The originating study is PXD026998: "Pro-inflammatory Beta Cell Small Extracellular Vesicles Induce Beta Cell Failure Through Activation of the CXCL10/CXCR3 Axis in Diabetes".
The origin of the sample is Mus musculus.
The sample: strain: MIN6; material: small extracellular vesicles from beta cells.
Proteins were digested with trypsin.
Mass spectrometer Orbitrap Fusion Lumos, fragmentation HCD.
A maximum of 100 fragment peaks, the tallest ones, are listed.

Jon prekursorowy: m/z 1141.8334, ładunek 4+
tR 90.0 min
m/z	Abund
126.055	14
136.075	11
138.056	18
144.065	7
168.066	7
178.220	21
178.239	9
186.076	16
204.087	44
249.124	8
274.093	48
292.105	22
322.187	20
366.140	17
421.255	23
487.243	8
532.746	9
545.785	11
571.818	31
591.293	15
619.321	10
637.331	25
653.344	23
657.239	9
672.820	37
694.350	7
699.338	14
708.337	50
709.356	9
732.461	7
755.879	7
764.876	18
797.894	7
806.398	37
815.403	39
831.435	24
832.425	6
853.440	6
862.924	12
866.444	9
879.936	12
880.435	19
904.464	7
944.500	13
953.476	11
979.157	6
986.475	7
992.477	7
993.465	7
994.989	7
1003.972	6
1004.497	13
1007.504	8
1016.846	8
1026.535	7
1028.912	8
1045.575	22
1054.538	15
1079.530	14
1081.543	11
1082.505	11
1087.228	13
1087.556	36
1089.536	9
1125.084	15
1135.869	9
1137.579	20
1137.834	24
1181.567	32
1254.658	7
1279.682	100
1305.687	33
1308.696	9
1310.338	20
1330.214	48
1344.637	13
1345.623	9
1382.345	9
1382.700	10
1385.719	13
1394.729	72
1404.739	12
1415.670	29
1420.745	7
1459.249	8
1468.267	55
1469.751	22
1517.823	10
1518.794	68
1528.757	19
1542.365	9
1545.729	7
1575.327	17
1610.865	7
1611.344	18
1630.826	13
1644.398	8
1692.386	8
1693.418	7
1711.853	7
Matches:
1. LAHVSEPSTC(cam)VYALTFETPLVC(cam)HPHSLLVYPTLSEALQQR (confident, 99%)
Modifications: carbamidomethylation on C10 and carbamidomethylation on C22
Chemical formula: C205H319N53O61S2
Calculated mass: 4563.2930 Da
Precursor mass error: +2.5 ppm
Cleavages seen: 19 of 39
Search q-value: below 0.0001
Source protein: N-acetylglucosamine-1-phosphotransferase subunit gamma (Gnptg, Q6S5C2)
Position in protein: 148-187
Taxon: Mus musculus
Observed mass: 4563.304 Da
Residues the ladder does not order: L1-H3, S5-E6, P7-C10, P19-V21, C22-L27, T32-L33, S34-R40
Peak assignments: 1279.68: y22++, 1394.73: y24++, 1518.79: y26++, 1468.27: y25++, 708.34: b13++, 1330.21: y23++, 815.40: b15++, 806.40: b15-H2O++, 672.82: b12++, 1087.56: b29+++ 13C, 1305.69: y11, 1181.57: b11, 571.82: y10++, 1415.67: b13, 637.33: b6, 831.44: y7, 1137.83: prec-NH3++++ 13C, 653.34: y11++, 421.26: b4, 1045.58: y9, 322.19: b3, 1137.58: prec-NH3++++, 880.44: b16-H2O++ 13C, 1528.76: b14, 764.88: b14++, 1575.33: y27++, 1125.08: y19++, 591.29: b11++, 699.34: b13-H2O++, 1087.23: b29+++, 1344.64: b12, 1385.72: y24-H2O++, 879.94: b16-H2O++, 1404.74: y12, 136.08: imm(Y), 1082.51: b10, 1517.82: y13, 619.32: b6-H2O, 532.75: b10-H2O++, 1692.39: y29++, 249.12: int TF, 1459.25: y25-H2O++, 1610.87: y28++, 1711.85: b30++, 755.88: b14-H2O++, 904.46: b9-H2O, 994.99: b18-H2O++, 1003.97: b18++